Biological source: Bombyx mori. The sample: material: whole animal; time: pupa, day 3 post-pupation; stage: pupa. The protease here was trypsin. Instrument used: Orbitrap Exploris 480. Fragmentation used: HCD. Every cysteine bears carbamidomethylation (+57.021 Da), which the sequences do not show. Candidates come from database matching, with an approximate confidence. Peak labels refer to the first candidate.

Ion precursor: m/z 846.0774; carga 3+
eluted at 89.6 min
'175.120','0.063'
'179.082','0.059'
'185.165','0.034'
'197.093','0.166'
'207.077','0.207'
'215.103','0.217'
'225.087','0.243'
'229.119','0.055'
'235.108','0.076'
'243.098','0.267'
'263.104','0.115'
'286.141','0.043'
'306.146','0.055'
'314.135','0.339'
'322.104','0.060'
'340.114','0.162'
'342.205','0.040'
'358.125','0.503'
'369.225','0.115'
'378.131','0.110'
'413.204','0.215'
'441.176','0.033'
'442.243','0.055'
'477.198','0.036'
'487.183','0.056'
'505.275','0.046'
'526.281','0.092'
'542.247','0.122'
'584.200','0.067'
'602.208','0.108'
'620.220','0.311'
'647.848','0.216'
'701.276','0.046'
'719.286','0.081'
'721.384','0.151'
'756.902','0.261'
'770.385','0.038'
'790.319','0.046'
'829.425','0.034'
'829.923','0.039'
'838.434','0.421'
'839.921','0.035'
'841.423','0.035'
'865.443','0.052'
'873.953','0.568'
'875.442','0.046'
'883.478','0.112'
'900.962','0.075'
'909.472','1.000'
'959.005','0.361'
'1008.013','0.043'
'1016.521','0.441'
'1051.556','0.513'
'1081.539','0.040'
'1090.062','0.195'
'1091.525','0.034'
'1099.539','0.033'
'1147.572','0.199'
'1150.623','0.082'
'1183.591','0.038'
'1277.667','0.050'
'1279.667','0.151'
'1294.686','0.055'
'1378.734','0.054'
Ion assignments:
* 175.120 = y1 +R
* 369.225 = y3 +PP
* 883.478 = y7
* 442.243 = y7(2+)
* 1294.686 = y11
* 647.848 = y11(2+)
* 721.384 = y12(2+) +F
* 756.902 = y13(2+) +A
* 838.434 = y14(2+) +Y
* 873.953 = y15(2+) +A
* 909.472 = y16(2+) +A
* 959.005 = y17(2+) +V
* 1016.521 = y18(2+) +D
* 1090.062 = y19(2+) +F
* 1147.572 = y20(2+) +D
* 243.098 = b2 +[Acetyl]-EA
* 358.125 = b3 +D
* 620.220 = b5 +FD
* 719.286 = b6 +V
* 1277.667 = y11-17
* 829.425 = y14-18(2+)
* 829.923 = y14-17(2+)
* 865.443 = y15-17(2+)
* 900.962 = y16-17(2+)
* 1008.013 = y18-17(2+)
* 1081.539 = y19-17(2+)
* 225.087 = b2-18
* 340.114 = b3-18
* 487.183 = b4-18
* 602.208 = b5-18
* 701.276 = b6-18
* 215.103 = a2
* 235.108 = internal AY
* 263.104 = internal DF
* 286.141 = internal DVA
* 306.146 = internal AAY
* 378.131 = internal DFD
* 477.198 = internal DFDV
Possible peptides:
1. [Acetyl]-EADFDVAAYAFPAKDEQTRPPR (70%)
Measured neutral mass: 2535.210 Da